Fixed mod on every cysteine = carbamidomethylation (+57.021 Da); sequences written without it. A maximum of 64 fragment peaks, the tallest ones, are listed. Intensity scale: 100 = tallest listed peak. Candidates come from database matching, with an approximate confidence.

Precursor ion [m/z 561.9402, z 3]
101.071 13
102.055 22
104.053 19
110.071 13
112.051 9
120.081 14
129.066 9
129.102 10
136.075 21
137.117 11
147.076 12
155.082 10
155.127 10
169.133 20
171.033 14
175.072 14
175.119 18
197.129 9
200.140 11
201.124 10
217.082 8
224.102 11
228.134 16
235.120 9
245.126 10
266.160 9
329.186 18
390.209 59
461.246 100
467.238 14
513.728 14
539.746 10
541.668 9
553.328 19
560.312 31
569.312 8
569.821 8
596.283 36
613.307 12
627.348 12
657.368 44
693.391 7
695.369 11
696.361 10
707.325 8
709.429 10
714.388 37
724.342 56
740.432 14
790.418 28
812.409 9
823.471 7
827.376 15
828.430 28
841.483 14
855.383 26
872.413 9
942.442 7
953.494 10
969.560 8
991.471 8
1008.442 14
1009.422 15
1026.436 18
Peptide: RFYEQMNGPVAGASR as its M+1 isotope
How sure: 90%
Chemical formula: C72H111N23O22S | Theoretical neutral mass: 1681.7995 Da | Matched intensity: 64% | Backbone bonds with an ion: 10 of 14 | Observed mass: 1682.799 Da (M+1 peak)
Matched peaks:
* 101.071 = imm. Q
* 102.055 = imm. E
* 104.053 = imm. M
* 120.081 = imm. F
* 129.066 = int(AG)
* 136.075 = imm. Y
* 155.082 = int(GP)
* 169.133 = int(PV-CO)
* 175.119 = y1
* 197.129 = int(PV)
* 228.134 = int(VAG)
* 245.126 = y2-NH3
* 329.186 = y7++
* 390.209 = y4
* 461.246 = y5
* 467.238 = b3
* 513.728 = b8++
* 560.312 = y6
* 596.283 = b4
* 657.368 = y7
* 714.388 = y8
* 724.342 = b5
* 828.430 = y9
* 855.383 = b6
* 942.442 = y10-NH3
* 1008.442 = b8-H2O
* 1009.422 = b8-NH3
* 1026.436 = b8

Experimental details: Organism of origin: Homo sapiens. Sample conditions: strain: HCT116; material: cells; medium: SILAC RPMI 1640 with dialysed fetal bovine serum; method: triple SILAC, Q Exactive DDA Top12 proteome. Peptides were generated by digestion with trypsin. The peptide ions were fragmented by HCD.